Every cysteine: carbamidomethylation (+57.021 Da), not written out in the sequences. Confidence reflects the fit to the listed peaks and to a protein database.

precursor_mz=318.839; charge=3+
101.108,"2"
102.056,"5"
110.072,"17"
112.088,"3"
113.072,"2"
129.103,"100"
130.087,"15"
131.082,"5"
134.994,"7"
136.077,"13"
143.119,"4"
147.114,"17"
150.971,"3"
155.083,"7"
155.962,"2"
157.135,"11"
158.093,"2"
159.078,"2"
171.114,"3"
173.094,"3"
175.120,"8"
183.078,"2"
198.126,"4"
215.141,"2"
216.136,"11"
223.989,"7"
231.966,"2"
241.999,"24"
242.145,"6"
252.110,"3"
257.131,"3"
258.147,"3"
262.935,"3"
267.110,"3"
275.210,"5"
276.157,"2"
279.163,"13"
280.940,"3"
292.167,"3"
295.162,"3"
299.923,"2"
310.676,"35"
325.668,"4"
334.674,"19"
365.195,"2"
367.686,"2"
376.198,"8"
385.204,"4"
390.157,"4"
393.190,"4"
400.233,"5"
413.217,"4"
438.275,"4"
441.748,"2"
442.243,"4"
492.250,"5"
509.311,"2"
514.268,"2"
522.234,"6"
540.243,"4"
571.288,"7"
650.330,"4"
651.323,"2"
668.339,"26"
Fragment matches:
101.108  K immonium
102.056  E immonium
110.072  H immonium
129.103  y1-H2O
130.087  y1-NH3
131.082  a2
147.114  y1
159.078  b2
258.147  y2-H2O
276.157  y2
295.162  y8^3
325.668  y6-H2O^2
334.674  y6^2
393.190  internal-PGTH
413.217  y3
514.268  y4
522.234  internal-PGTHE
571.288  y5
650.330  y6-H2O
668.339  y6
Peptide matches: {"ASKPGTHEK": "almost certain"}
Mods: none
Calculated monoisotopic mass: 953.4930 Da
Intensity explained: 50%
Bond coverage: 8 of 8
Source protein: PHD finger protein 3 (PHF3, Q92576)
Observed mass: 953.495 Da
Order taken from the database: none

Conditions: Sample origin: Homo sapiens. Recorded for this sample: material: cell line; strain: IOSE397. Proteins were subjected to digestion with trypsin. The peptide ions were fragmented by HCD.